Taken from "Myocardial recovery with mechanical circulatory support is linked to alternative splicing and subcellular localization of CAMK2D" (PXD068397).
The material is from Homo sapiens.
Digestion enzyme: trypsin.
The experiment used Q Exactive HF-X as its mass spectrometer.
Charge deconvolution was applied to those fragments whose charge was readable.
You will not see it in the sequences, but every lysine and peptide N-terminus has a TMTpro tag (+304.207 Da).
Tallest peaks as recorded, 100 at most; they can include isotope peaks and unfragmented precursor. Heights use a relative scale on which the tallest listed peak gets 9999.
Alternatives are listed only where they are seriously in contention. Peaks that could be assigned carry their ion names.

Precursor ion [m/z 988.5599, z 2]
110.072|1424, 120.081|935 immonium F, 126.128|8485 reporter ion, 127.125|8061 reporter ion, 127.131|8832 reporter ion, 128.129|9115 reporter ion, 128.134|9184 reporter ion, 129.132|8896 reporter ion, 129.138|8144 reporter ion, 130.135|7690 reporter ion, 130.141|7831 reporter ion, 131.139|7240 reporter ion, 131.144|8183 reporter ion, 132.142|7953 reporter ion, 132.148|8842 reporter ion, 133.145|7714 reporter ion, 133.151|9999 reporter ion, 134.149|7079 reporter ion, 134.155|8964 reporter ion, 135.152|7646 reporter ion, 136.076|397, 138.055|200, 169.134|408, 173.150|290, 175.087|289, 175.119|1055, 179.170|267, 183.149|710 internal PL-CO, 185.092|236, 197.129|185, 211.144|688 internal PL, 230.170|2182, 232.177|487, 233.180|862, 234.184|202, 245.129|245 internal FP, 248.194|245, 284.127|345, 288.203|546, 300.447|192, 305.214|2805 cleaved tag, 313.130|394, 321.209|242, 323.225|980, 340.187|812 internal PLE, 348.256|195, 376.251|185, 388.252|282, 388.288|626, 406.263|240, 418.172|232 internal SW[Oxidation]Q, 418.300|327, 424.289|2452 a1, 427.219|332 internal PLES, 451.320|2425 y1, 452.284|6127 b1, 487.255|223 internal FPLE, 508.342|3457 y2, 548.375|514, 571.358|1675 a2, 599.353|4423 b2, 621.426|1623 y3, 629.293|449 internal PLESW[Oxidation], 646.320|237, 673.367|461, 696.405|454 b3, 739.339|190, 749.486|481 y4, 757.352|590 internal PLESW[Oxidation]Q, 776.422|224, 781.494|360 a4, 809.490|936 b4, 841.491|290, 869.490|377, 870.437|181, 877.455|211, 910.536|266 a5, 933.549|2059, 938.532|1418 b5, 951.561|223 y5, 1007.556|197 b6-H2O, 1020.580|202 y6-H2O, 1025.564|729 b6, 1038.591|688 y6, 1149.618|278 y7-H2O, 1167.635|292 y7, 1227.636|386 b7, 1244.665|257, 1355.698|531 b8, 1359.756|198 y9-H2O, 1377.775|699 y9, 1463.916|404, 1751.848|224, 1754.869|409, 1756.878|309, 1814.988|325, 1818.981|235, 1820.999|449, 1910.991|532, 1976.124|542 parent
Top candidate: FFPLESW[Oxidation]QIGK
Match confidence: fairly confident, 90%
Elemental formula: C83[13C]14H144N16[15N]4O23
Calculated monoisotopic mass: 1975.1064 Da
Cleavages seen: 10 of 10
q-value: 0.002
Neutral mass: 1975.105 Da
Order not shown by the fragments: none